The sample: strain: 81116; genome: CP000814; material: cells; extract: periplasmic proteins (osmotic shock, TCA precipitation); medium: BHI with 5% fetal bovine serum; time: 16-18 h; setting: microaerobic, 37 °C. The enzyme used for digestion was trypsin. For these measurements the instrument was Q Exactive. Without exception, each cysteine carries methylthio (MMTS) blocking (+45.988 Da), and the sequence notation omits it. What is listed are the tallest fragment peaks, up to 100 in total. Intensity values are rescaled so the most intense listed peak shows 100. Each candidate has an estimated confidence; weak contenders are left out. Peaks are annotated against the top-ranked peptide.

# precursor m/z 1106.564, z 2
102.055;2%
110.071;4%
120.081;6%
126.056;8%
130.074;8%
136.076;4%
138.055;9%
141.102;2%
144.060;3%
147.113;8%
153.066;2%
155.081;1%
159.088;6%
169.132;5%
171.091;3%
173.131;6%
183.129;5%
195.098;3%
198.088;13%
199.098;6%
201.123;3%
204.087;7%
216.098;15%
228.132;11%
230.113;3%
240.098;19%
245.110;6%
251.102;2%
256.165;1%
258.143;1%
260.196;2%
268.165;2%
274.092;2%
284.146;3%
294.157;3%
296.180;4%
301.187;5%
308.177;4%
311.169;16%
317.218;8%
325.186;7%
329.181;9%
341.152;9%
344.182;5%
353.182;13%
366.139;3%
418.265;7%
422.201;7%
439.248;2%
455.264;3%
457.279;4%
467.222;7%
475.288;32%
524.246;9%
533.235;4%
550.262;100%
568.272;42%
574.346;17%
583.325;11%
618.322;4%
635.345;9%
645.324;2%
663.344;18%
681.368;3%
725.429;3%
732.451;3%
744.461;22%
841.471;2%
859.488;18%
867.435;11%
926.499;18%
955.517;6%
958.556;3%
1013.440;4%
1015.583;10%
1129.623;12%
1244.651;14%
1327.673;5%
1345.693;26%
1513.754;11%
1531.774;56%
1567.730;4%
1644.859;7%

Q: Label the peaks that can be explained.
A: {"y1 +K": 147.113, "y2 +I": 260.196, "y3 +G": 317.218, "y4 +T": 418.265, "y5 +G": 475.288, "y8 +GLV": 744.461, "y9 +D": 859.488, "y10 +V": 958.556, "y11 +G": 1015.583, "y12 +N": 1129.623, "y13 +D": 1244.651, "y14 +T": 1345.693, "y15 +W": 1531.774, "y16 +I": 1644.859, "b2 +(pyro)-QQ": 240.098, "b3 +L": 353.182, "b4 +N": 467.222, "b5 +T": 568.272, "b7 +IW": 867.435, "y5-18": 457.279, "y9-18": 841.471, "y14-18": 1327.673, "y15-18": 1513.754, "b5-18": 550.262, "b6-18": 663.344, "a3": 325.186, "int NT-18": 198.088, "int NT": 216.098, "int LN": 228.132, "int VGT": 258.143, "int LNT-18": 311.169, "int LNT": 329.181}

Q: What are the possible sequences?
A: (pyro)-QQLNTIWTDNGVDGLVGTGIK - 99%

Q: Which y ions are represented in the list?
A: y1, y2, y3, y4, y5, y8, y9, y10, y11, y12, y13, y14, y15 and y16.

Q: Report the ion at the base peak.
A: The peak at m/z 550.262 comes from b5-18, that is, the first 5 residues (QQLNT), charge 1+ after loss of water.

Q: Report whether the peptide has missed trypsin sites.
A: No missed cleavages.

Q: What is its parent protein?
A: Major outer membrane protein (cmp, J9PEG7), residues 134 to 154; it is shared, with other genes numbering 3.